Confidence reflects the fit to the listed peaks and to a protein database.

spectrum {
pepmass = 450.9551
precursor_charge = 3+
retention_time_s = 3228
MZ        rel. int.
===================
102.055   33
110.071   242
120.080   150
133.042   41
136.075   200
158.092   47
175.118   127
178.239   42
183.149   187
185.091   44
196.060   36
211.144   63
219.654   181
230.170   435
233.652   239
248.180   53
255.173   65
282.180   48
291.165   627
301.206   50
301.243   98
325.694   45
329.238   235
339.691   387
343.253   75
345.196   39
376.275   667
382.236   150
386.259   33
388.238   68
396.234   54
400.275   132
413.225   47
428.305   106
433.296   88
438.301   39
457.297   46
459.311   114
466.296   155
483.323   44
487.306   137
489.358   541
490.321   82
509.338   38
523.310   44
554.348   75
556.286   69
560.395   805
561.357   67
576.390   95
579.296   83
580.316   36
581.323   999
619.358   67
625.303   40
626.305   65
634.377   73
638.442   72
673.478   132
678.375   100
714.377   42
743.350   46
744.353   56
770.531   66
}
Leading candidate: [TMT6plex]-VHDPLALK[TMT6plex]
Conf.: very high
Mods: a TMT 6/10/11-plex tag on the N-terminus and a TMT 6/10/11-plex tag on K8
Calculated mass: 1349.8437 Da
Mass error: -0.1 ppm
Intensity explained: 65%
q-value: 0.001
Species: Felis catus
Measured neutral mass: 1349.843 Da
Peptide ends: one end was not made by the enzyme
Order not shown by the fragments: none
Ions assigned: immonium H (110.071), internal PL-CO (183.149), internal PL (211.144), tag ion (230.170), b2(2+) (233.652), internal PLA (282.180), b3(2+) (291.165), a1 (301.243), b1 (329.238), b4(2+) (339.691), y1 (376.275), b5(2+) (396.234), a2 (438.301), b2 (466.296), y2 (489.358), y3 (560.395), b3 (581.323), y4 (673.478), b4 (678.375), y5 (770.531)

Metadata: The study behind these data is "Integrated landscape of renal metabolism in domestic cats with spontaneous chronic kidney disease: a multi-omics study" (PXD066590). Taxon: Felis catus. Proteolytic enzyme: trypsin. The instrument was Orbitrap Fusion Lumos.